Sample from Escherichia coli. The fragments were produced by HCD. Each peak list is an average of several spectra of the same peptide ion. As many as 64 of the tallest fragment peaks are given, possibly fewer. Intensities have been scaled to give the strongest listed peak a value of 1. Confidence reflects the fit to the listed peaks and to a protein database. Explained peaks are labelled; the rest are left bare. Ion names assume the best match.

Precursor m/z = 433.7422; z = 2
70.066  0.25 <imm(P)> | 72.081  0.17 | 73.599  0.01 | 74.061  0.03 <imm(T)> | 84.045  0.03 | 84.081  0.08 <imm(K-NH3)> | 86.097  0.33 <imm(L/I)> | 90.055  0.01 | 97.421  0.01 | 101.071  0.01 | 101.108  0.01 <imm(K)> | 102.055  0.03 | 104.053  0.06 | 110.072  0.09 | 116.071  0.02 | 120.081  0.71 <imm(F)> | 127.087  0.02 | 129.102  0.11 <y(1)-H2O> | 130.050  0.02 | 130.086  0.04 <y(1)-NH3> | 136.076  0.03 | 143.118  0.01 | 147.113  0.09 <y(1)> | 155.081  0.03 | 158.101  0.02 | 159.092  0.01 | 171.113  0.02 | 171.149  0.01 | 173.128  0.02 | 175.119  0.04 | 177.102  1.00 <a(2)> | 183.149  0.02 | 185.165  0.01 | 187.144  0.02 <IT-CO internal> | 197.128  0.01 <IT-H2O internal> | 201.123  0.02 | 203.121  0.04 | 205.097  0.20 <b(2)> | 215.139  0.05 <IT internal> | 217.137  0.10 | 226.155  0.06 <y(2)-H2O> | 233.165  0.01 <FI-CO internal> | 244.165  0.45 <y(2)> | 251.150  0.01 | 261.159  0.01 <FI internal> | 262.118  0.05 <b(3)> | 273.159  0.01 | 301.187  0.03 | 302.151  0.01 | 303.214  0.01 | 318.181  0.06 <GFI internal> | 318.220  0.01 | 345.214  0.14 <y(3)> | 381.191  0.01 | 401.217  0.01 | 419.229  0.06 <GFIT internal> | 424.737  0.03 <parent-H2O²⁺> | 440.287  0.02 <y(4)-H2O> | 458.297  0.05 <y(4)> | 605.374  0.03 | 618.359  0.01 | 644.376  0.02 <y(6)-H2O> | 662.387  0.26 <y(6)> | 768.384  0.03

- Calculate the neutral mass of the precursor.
  865.470 Da. Working: subtract the proton mass 1.00728 from the m/z, then multiply by 2.

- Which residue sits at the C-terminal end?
  Lysine, K.

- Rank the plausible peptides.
    GFGFITPK [0.99]